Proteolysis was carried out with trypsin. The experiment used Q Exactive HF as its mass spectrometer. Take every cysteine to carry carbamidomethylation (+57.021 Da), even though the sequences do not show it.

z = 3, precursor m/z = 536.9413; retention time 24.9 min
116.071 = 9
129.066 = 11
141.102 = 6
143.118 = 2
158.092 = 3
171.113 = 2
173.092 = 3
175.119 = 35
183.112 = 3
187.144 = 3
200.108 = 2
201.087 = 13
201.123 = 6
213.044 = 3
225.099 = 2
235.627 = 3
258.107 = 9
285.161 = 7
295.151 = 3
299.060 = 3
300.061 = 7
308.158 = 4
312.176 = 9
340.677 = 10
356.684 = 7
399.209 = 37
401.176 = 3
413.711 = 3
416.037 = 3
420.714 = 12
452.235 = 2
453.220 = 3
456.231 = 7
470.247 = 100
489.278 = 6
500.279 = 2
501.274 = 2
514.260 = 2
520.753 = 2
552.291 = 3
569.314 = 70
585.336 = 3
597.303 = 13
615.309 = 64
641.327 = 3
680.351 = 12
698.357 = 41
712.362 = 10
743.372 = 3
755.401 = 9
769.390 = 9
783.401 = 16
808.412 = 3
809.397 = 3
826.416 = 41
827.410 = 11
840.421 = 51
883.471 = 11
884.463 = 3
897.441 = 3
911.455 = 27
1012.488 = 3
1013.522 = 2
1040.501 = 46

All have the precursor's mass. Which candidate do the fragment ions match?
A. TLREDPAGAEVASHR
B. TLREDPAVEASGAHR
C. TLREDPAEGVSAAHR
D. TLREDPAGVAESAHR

A. The b and y ion matches total 24 for A, 11 for B, 11 for C and 16 for D.

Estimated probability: 0.99
Annotation: 129.066 AG internal; 143.118 VA-28 internal; 158.092 y1-17; 171.113 VA internal; 173.092 AE-28 internal; 175.119 y1; 187.144 a2; 200.108 y3^2+; 201.087 AE internal; 225.099 SH internal; 235.627 y4^2+; 258.107 GAE internal; 285.161 y5^2+; 295.151 y2-17; 308.158 b5^2+; 312.176 y2; 340.677 y6-18^2+; 356.684 b6^2+; 399.209 y3; 401.176 RED internal; 413.711 y8^2+; 420.714 b8^2+; 452.235 y4-18; 453.220 y4-17; 456.231 b9^2+; 470.247 y4; 500.279 b4; 514.260 LRED internal; 520.753 b10^2+; 552.291 y5-17; 569.314 y5; 597.303 b5-18; 615.309 b5; 680.351 y6-18; 698.357 y6; 712.362 b6; 755.401 a7; 769.390 y7; 783.401 b7; 808.412 y8-18; 826.416 y8; 840.421 b8; 911.455 b9; 1040.501 b10